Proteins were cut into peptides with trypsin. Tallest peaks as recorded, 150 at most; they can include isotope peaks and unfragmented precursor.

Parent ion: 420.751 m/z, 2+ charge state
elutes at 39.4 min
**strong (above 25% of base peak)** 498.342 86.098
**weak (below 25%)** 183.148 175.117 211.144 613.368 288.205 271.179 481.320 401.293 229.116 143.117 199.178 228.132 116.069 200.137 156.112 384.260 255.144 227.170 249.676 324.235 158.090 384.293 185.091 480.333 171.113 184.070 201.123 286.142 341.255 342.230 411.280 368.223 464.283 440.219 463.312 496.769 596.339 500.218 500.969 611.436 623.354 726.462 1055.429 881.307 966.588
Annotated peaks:
| m/z | ion |
|---|---|
| 175.117 | y_1 |
| 288.205 | y_2 |
| 401.293 | y_3 |
| 498.342 | y_4 |
| 249.676 | y_4^2 |
| 613.368 | y_5 |
| 726.462 | y_6 |
| 228.132 | b_3 |
| 440.219 | b_5 |
| 158.090 | y_1-NH3 |
| 271.179 | y_2-NH3 |
| 384.260 | y_3-NH3 |
| 480.333 | y_4-H2O |
| 481.320 | y_4-NH3 |
| 596.339 | y_5-NH3 |
| 200.137 | a_3 |
| 143.117 | internal-GL-CO |
| 171.113 | internal-GL |
| 183.148 | internal-PL-CO |
| 201.123 | internal-LD-CO |
| 211.144 | internal-PL |
| 229.116 | internal-LD |
| 286.142 | internal-GLD |
| 324.235 | internal-PLL |
| 86.098 | immonium L/I |
Interpretation: GGLDPLLR
Estimated probability: 99%
Monoisotopic mass: 839.4865 Da | Explained intensity: 89% | Cleavages seen: 6 of 7 | Measured neutral mass: 839.487 Da | Order not fixed by the main ion series: none